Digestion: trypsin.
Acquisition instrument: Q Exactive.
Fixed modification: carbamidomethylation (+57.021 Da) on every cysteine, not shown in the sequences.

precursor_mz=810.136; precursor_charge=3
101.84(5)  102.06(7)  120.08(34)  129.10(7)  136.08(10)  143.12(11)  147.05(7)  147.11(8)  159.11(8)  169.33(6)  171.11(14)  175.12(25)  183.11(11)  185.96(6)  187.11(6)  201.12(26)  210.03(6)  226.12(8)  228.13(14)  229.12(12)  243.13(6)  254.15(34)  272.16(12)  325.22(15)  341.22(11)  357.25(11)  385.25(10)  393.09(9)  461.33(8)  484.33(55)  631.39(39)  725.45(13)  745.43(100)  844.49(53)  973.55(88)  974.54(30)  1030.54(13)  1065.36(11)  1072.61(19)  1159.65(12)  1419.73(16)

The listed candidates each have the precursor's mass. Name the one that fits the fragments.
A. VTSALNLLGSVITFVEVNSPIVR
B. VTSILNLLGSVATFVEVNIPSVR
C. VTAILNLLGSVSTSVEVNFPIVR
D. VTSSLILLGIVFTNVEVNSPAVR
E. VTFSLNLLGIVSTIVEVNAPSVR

The peptide is VTAILNLLGSVSTSVEVNFPIVR (C). b and y ion matches: 4 for A, 3 for B, 12 for C, 2 for D and 2 for E.

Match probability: 90%
Peak annotations: imm. E = 102.06, imm. F = 120.08, LG-CO internal = 143.12, SV-CO internal = 159.11, LG internal = 171.11, y1 = 175.12, b2-H2O = 183.11, SV internal = 187.11, b2 = 201.12, LN internal = 228.13, VE internal = 229.12, b3-H2O = 254.15, b3 = 272.16, ILN internal = 341.22, a4 = 357.25, b4 = 385.25, y4 = 484.33, y5 = 631.39, b7 = 725.45, y6 = 745.43, y7 = 844.49, y8 = 973.55, y9 = 1072.61, y10 = 1159.65